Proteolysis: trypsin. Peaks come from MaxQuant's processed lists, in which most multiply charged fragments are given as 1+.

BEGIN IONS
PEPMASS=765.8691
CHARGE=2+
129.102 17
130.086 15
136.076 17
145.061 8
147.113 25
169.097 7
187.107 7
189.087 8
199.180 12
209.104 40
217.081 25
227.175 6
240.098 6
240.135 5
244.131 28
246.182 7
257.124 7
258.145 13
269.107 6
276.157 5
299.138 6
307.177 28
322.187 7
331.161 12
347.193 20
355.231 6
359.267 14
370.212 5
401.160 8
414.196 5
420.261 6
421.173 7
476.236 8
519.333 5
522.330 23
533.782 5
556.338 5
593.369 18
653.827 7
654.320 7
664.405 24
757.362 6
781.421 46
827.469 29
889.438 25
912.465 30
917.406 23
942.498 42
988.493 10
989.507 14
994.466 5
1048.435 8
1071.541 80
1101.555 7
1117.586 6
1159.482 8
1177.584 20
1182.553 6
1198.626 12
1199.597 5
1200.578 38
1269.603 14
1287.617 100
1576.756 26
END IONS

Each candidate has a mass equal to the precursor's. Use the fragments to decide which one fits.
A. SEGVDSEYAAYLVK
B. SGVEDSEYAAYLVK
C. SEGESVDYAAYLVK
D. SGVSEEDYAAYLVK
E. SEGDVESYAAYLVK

D.

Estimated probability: 99%
Fragment annotation:
  129.10 y1-H2O
  130.09 y1-NH3
  136.08 immonium Y
  145.06 b2
  147.11 y1
  169.10 internal-VS-H2O
  187.11 internal-VS
  189.09 internal-SE-CO
  217.08 internal-SE
  244.13 b3
  246.18 y2
  331.16 b4
  359.27 y3
  421.17 internal-DYAA
  522.33 y4
  593.37 y5
  664.41 y6
  757.36 p-NH3^2+
  827.47 y7
  942.50 y8
  1071.54 y9
  1200.58 y10
  1269.60 y11-H2O
  1287.62 y11